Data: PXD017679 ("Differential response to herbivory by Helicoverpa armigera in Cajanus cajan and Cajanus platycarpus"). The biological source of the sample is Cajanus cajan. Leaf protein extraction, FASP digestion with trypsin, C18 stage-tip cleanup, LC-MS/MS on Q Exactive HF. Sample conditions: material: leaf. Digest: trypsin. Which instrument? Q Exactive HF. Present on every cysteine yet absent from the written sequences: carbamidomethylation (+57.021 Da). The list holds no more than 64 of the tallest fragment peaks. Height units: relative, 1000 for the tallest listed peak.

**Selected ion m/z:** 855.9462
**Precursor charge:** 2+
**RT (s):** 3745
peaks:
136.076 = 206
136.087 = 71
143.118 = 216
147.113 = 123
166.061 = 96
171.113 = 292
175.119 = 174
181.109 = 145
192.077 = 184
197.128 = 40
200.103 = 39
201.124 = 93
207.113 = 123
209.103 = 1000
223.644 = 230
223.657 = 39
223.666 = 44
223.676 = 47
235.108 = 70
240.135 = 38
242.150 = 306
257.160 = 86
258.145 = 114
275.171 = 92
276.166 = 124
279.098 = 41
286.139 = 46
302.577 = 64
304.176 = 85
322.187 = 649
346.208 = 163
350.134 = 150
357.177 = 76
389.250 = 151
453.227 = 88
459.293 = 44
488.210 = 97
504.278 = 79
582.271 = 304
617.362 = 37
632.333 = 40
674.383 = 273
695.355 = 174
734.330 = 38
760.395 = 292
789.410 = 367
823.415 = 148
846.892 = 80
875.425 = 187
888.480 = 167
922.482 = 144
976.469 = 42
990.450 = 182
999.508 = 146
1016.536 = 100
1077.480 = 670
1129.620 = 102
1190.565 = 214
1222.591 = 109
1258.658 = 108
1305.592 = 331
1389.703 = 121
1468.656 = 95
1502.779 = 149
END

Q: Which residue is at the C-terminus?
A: K, lysine.

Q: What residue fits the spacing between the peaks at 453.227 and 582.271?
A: Delta = 129.044; match: glutamate (E) (residue mass 129.043).

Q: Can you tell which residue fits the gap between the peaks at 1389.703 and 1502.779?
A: It works out to 113.076, which fits leucine or isoleucine (L/I) (residue mass 113.084).

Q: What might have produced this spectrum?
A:
  AHLMEIQVN[Deamidated]GGTIAQK [very high]

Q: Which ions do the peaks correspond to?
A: 147.11 y1 | 181.11 a2 | 200.10 AQ internal | 209.10 b2 | 242.15 IQ internal | 257.16 y2-H2O | 258.15 y2-NH3 | 275.17 y2 | 304.18 b3-H2O | 322.19 b3 | 346.21 y3 | 453.23 b4 | 459.29 y4 | 582.27 b5 | 617.36 y6 | 674.38 y7 | 695.36 b6 | 789.41 y8 | 823.42 b7 | 888.48 y9 | 922.48 b8 | 999.51 y10-NH3 | 1016.54 y10 | 1129.62 y11 | 1258.66 y12 | 1389.70 y13 | 1502.78 y14

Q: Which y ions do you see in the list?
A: y1, y2, y3, y4, y6, y7, y8, y9, y10, y11, y12, y13 and y14.